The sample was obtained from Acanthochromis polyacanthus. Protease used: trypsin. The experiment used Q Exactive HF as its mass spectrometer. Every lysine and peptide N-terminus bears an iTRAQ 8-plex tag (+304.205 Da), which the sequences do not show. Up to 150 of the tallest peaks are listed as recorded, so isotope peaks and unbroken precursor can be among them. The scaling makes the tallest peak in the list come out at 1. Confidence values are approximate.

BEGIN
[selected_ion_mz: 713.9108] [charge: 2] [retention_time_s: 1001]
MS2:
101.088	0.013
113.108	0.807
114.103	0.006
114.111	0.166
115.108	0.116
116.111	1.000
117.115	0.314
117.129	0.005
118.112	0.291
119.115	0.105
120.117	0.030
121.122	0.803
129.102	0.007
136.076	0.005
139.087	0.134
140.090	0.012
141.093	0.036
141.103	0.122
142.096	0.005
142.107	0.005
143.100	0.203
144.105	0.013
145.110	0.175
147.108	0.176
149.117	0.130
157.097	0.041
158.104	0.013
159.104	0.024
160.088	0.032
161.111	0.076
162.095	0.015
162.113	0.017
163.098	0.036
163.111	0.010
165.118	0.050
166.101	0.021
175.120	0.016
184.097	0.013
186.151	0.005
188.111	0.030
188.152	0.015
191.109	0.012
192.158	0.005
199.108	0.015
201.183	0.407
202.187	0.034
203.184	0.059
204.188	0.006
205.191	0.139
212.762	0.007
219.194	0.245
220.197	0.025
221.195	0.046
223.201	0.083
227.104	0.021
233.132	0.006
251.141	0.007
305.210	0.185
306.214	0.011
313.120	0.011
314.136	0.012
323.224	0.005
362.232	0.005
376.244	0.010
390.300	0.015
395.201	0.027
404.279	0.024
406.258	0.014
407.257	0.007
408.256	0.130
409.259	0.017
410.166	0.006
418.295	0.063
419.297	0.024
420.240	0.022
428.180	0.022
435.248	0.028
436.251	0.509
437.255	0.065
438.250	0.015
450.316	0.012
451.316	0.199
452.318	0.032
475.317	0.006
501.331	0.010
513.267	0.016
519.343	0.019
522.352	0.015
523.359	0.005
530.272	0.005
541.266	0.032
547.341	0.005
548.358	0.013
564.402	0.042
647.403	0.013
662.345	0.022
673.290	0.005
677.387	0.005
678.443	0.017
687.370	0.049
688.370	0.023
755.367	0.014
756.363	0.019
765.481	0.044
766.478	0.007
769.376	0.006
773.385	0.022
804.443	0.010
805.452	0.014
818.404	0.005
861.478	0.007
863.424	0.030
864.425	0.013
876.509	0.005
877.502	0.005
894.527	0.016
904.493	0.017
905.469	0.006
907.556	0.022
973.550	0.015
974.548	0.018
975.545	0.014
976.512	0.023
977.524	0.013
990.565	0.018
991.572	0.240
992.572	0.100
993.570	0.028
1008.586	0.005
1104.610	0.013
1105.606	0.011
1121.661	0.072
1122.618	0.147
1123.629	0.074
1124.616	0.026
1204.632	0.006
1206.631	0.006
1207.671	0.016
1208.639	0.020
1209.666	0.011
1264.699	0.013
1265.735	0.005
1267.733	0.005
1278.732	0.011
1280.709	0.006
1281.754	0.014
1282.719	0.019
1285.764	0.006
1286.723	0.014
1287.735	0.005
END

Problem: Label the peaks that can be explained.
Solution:
reporter ion 113.11
reporter ion 114.10
reporter ion 114.11
reporter ion 115.11
reporter ion 116.11
reporter ion 117.12
reporter ion 118.11
reporter ion 119.12
reporter ion 120.12
reporter ion 121.12
tag ion 305.21
tag ion M+1 306.21
int. PES 314.14
a1 408.26
a1 M+1 409.26
int. PESN 428.18
b1 436.25
b1 M+1 437.26
y1 451.32
y1 M+1 452.32
y2 564.40
b3 662.35
y3 678.44
y4 765.48
y4 M+1 766.48
b5 863.42
b5 M+1 864.43
y5-H2O 876.51
y5-NH3 877.50
y5 894.53
y6-H2O 973.55
y6-NH3 974.55
y6-NH3 M+1 975.55
b6 976.51
b6 M+1 977.52
y6 991.57
y6 M+1 992.57
y6 M+2 993.57

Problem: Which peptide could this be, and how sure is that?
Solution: MPESNLK
Probability: 0.99
Other contenders: none close

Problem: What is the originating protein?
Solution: Microtubule-associated protein 1Ab (A0A3Q1EYE7), residues 145 to 151.

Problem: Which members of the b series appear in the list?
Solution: b1, b3, b5 and b6.

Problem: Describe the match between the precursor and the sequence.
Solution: The error is -2.8 ppm, given a calculated m/z of 713.9128.